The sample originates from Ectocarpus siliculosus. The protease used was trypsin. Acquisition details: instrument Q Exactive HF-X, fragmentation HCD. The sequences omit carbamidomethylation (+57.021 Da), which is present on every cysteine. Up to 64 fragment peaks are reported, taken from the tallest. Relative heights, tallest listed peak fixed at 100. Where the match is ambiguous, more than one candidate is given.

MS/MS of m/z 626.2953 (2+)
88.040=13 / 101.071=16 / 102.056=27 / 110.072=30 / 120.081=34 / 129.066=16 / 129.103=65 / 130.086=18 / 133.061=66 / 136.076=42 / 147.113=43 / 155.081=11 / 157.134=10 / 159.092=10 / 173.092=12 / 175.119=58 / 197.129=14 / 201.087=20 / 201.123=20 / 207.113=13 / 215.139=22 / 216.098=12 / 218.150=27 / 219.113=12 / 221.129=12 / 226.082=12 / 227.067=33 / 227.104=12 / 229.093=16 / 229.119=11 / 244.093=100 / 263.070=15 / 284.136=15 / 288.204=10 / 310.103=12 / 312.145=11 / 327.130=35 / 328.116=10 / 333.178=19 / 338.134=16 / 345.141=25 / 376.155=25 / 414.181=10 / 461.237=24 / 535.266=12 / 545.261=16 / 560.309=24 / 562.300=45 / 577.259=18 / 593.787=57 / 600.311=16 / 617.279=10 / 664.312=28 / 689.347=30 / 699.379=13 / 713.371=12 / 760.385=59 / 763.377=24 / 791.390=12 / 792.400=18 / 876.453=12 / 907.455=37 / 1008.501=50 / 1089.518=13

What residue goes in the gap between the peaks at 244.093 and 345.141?
For a gap of 101.048, the match is threonine (T), with residue mass 101.048.

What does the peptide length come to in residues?
11 residues in total.

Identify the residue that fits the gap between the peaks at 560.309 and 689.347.
A residue mass of 129.043, that of glutamate (E), matches the observed gap of 129.038.

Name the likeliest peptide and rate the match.
DQTFAEVQDAK, 99%

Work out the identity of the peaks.
88.040 (a1), 101.071 (imm. Q), 102.056 (imm. E), 120.081 (imm. F), 129.103 (y1-H2O), 130.086 (y1-NH3), 147.113 (y1), 173.092 (internal AE-CO), 201.087 (internal AE), 201.123 (y2-NH3), 216.098 (a2), 218.150 (y2), 219.113 (internal FA), 226.082 (b2-H2O), 227.067 (b2-NH3), 229.119 (internal EV), 244.093 (b2), 327.130 (b3-H2O), 328.116 (b3-NH3), 333.178 (y3), 345.141 (b3), 461.237 (y4), 560.309 (y5), 689.347 (y6), 760.385 (y7), 907.455 (y8), 1008.501 (y9)

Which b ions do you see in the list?
b2 and b3.